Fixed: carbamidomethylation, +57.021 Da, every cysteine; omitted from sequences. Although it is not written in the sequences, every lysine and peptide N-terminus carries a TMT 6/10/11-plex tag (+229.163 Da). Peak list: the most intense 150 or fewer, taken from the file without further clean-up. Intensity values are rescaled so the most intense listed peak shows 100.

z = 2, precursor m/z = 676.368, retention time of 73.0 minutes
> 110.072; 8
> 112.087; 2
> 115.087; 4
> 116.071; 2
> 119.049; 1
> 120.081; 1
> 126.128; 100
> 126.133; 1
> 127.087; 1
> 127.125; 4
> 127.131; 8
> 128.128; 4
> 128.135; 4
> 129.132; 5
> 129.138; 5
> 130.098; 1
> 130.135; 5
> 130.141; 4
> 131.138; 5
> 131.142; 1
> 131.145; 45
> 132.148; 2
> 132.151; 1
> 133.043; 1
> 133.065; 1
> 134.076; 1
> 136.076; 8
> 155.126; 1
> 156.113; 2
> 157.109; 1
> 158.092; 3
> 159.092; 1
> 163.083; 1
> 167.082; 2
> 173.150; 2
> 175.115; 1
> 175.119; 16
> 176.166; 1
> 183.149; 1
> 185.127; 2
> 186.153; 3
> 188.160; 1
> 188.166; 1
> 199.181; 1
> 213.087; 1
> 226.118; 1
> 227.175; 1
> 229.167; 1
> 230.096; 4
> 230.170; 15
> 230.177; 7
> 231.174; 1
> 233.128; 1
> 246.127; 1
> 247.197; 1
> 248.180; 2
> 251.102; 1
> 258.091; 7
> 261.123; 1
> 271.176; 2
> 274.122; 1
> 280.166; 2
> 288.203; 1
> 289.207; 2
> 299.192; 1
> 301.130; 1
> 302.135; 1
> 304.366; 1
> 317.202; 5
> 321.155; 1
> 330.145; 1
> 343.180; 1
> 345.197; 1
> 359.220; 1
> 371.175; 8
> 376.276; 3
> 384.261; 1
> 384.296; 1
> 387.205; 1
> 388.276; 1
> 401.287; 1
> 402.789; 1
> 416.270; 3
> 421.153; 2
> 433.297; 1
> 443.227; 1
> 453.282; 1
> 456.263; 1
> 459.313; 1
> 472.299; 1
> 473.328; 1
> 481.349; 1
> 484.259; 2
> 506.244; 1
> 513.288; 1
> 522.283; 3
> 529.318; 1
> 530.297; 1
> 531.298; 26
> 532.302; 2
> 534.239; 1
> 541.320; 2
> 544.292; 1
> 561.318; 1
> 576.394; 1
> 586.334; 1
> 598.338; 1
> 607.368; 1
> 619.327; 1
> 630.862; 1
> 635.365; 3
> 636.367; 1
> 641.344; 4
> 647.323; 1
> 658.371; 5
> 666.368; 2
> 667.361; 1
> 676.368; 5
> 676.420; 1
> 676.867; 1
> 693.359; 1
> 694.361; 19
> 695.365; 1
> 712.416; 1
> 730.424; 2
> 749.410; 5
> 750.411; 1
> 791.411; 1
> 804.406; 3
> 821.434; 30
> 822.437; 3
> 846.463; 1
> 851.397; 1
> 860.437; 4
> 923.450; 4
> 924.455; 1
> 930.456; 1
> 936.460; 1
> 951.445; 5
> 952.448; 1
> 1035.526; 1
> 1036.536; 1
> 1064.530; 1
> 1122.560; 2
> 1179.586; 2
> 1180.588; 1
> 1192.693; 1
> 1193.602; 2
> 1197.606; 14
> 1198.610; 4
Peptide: SVDYPCLLR [0.99]
PTMs: only the fixed ones
Formula: C57[13C]4H99N14[15N]O17S
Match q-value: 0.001
Protein: Carbamoyl-phosphate synthase [ammonia], mitochondrial (CPS1, P31327)
Protein positions: 1121-1129
Neutral mass: 1350.721 Da
Peak annotations: 126.13 reporter | 131.15 reporter | 821.43 y(6) | 531.30 b(3) | 694.36 b(4) | 175.12 y(1) | 230.17 intact tag | 127.13 reporter | 136.08 Y immonium | 371.18 PCL internal | 258.09 PC internal | 317.20 b(1) | 129.13 reporter | 951.45 b(6) | 131.14 reporter | 676.37 precursor^2 | 130.14 reporter | 658.37 y(5) | 129.14 reporter | 128.13 reporter | 130.14 reporter | 641.34 y(5)-NH3 | 923.45 a(6) | 128.14 reporter | 127.13 reporter | 230.10 PC-CO internal | 804.41 y(6)-NH3 | 822.44 y(6) iso1 | 158.09 y(1)-NH3 | 416.27 b(2) | 484.26 PCLL internal | 271.18 y(2)-NH3 | 289.21 a(1) | 666.37 a(4) | 421.15 YPC internal | 532.30 b(3) iso1 | 112.09 R-NH3 immonium | 132.15 reporter iso1 | 133.04 C(cam) immonium | 936.46 y(7) | 1035.53 y(8) | 1036.54 a(7) | 288.20 y(2) | 401.29 y(3) | 388.28 a(2) | 384.26 y(3)-NH3 | 274.12 CL internal | 561.32 y(4) | 534.24 YPCL internal | 676.87 precursor^2 iso1 | 695.37 b(4) iso1 | 1064.53 b(7) | 199.18 LL-CO internal | 924.46 a(6) iso1 | 157.11 y(1)-H2O | 231.17 intact tag iso1 | 791.41 b(5) | 387.21 CLL internal | 952.45 b(6) iso1 | 246.13 CL-CO internal | 227.18 LL internal | 233.13 YP-CO internal | 131.14 reporter | 126.13 reporter | 261.12 YP internal | 544.29 y(4)-NH3 | 513.29 b(3)-H2O | 667.36 precursor-H2O^2

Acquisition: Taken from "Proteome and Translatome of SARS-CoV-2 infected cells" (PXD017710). Sample source (organism): Homo sapiens. Proteins were subjected to digestion with trypsin. The measurements used Q Exactive HF as the mass spectrometer and HCD for fragmentation.